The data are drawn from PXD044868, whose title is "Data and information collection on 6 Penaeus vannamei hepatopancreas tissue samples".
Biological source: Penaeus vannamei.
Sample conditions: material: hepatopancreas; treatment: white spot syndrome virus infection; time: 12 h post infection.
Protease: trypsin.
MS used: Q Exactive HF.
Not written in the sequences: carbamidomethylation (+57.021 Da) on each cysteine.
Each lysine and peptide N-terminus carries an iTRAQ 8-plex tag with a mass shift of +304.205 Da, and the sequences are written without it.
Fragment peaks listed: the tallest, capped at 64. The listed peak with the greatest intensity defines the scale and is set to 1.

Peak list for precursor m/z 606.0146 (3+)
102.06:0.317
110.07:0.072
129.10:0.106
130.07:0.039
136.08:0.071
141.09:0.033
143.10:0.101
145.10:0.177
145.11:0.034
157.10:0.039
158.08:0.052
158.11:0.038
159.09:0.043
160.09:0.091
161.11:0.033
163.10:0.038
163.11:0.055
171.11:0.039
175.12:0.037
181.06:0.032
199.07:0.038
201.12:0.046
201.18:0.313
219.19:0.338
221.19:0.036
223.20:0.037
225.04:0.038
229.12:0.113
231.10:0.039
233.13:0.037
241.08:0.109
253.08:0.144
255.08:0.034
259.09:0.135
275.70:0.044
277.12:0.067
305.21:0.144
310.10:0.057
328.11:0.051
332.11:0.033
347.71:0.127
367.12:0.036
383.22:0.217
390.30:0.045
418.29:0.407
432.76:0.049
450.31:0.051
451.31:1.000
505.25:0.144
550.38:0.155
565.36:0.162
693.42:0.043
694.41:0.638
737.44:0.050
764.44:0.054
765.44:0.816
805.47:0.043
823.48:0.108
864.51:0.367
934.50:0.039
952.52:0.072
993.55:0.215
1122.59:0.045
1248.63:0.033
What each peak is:
- y1, 451.31
- b4, 765.44
- b3, 694.41
- b1, 418.29
- b5, 864.51
- imm. E, 102.06
- b6, 993.55
- b2, 565.36
- y2, 550.38
- tag ion, 305.21
- internal EE, 259.09
- internal VE, 229.12
- internal EE-H2O, 241.08
- y5, 823.48
- internal GV-CO, 129.10
- y6, 952.52
- internal FE, 277.12
- a4, 737.44
- internal VE-CO, 201.12
- b7, 1122.59
- a1, 390.30
- y2 2+, 275.70
- y5-H2O, 805.47
- internal GV, 157.10
- y6-H2O, 934.50
- internal AV, 171.11
- internal EE-CO, 231.10
- b9-H2O, 1248.63
Plausible peptides:
- LFEAVEESGVK - high, 99%
PTMs: only the fixed ones
Elemental formula: C68[13C]14H134N18[15N]2O25
Share of listed intensity explained: 66%
Protein's organism: Penaeus vannamei
Measured neutral mass: 1815.022 Da